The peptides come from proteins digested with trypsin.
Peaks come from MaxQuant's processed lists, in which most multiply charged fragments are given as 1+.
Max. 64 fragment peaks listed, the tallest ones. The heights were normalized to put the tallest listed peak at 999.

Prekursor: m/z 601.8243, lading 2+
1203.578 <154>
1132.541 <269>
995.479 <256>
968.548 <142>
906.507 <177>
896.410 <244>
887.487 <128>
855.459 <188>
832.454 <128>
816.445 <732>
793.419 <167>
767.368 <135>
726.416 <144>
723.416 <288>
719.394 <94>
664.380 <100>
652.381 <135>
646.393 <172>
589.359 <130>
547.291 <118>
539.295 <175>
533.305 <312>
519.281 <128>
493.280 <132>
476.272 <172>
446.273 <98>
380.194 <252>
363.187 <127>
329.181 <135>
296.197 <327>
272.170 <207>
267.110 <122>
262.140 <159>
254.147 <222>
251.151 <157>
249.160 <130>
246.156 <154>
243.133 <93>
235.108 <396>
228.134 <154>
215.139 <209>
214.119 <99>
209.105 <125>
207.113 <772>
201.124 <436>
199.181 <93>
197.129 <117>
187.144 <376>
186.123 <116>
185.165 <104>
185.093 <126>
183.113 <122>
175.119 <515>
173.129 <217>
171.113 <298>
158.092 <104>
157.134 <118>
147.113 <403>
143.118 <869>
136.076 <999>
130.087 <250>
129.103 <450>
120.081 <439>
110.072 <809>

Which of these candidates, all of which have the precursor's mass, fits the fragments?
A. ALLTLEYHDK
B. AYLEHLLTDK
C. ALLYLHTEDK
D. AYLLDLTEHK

B - AYLEHLLTDK.

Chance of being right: 99%
Peak annotations: 147.113 -> y1, 262.140 -> y2, 363.187 -> y3, 476.272 -> y4, 589.359 -> y5, 726.416 -> y6, 855.459 -> y7, 968.548 -> y8, 235.108 -> b2, 129.103 -> y1-H2O, 130.087 -> y1-NH3, 207.113 -> a2, 380.194 -> internal LEH, 493.280 -> internal LEHL, 110.072 -> imm H, 136.076 -> imm Y